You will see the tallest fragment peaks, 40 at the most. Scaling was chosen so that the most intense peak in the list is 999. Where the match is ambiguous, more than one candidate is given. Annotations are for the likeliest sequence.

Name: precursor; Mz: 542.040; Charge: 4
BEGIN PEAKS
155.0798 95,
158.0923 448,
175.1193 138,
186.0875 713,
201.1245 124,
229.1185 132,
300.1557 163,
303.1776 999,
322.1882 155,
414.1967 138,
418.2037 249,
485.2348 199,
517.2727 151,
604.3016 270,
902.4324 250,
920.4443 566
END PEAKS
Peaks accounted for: {"175.1193": "y1", "303.1776": "y2", "418.2037": "y3", "517.2727": "y4", "604.3016": "y5", "920.4443": "y9", "186.0875": "b2", "414.1967": "b4", "485.2348": "b5", "902.4324": "y9-H2O", "158.0923": "a2", "201.1245": "int. IS", "229.1185": "int. VE", "300.1557": "int. AVE", "322.1882": "int. LAH"}
ID: [Carbamidomethyl]-GAVEALAAALAHISGATSVDQR
Reliability: low, 40%

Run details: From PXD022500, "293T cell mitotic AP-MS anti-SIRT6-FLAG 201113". Source organism: Homo sapiens. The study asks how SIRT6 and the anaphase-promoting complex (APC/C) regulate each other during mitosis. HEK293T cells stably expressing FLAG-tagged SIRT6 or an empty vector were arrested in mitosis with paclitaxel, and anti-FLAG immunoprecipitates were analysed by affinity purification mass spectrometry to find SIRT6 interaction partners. Sample details: strain: HEK293T; material: cells; treatment: paclitaxel (mitotic arrest); time: mitosis; medium: DMEM with 10% fetal bovine serum; extract: anti-FLAG immunoprecipitation, in-gel digest. The sample was digested using trypsin. Instrument used: Q Exactive HF. Fragmentation used: HCD.